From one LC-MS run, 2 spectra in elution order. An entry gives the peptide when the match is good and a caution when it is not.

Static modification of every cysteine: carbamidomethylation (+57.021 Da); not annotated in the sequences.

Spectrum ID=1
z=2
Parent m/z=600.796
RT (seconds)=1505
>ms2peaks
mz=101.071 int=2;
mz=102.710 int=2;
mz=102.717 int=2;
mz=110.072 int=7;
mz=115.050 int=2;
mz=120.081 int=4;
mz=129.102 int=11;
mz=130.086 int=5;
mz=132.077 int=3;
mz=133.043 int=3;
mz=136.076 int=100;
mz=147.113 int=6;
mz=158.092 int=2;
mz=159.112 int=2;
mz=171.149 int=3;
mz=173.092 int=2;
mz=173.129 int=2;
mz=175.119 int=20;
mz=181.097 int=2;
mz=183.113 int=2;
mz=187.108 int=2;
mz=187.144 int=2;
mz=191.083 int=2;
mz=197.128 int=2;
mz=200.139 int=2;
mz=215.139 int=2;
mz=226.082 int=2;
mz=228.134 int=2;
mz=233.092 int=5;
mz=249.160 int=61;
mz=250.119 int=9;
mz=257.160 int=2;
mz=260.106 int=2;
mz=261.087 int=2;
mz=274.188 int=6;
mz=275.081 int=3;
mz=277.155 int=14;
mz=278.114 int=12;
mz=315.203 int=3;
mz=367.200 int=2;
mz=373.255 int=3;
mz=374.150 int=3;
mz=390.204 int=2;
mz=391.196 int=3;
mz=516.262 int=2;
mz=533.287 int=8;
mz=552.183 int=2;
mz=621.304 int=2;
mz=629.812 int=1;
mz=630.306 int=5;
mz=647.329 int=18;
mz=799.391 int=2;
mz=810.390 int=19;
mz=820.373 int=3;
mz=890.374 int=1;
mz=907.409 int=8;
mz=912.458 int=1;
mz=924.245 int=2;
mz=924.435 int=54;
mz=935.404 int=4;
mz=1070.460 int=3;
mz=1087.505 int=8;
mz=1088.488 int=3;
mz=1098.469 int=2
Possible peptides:
1. LYNYNCVVR 0.90
Residues whose order the peaks leave open: none
Fragment ions:
175.12: y1
274.19: y2
373.26: y3
533.29: y4
647.33: y5
810.39: y6
924.44: y7
1087.51: y8
277.16: b2
391.20: b3
158.09: y1-NH3
257.16: y2-NH3
516.26: y4-NH3
630.31: y5-NH3
907.41: y7-NH3
249.16: a2
250.12: int. YN-CO
260.11: int. CV
275.08: int. NC
278.11: int. YN
374.15: int. NCV
552.18: int. NYNC
133.04: immonium C(cam)
136.08: immonium Y

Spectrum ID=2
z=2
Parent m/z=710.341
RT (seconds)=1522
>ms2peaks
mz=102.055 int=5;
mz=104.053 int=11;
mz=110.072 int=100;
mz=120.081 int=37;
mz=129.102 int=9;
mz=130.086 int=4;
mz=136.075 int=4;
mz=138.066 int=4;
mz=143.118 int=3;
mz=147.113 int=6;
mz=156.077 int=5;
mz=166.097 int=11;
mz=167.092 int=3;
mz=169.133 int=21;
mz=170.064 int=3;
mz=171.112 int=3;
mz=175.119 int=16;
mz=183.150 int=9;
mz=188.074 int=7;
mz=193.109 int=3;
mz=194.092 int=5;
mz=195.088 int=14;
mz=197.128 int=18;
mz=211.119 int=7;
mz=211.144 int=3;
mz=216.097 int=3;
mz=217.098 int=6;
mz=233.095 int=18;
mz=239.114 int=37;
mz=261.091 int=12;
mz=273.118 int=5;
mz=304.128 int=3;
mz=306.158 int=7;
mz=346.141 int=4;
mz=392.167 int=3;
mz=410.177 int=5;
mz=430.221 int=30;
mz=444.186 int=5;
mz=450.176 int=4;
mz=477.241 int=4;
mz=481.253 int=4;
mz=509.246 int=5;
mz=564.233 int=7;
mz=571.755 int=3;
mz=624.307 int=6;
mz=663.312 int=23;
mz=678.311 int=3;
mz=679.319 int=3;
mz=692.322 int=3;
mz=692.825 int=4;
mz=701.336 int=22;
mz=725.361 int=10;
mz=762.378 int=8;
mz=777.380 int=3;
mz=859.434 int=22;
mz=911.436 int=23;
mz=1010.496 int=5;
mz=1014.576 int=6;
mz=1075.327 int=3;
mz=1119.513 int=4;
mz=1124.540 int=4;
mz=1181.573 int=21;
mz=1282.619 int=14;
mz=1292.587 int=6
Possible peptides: no confident match

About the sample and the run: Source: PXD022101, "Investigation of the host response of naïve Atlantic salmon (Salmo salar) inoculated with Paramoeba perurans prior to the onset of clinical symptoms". The sample originates from Salmo salar. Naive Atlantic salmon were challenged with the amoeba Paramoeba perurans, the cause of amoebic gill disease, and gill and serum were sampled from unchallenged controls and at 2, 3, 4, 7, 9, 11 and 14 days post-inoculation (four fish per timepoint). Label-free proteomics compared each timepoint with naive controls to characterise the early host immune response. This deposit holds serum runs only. Experimental condition: material: blood serum. Enzyme used for proteolysis: trypsin. Acquisition: HCD on Q Exactive.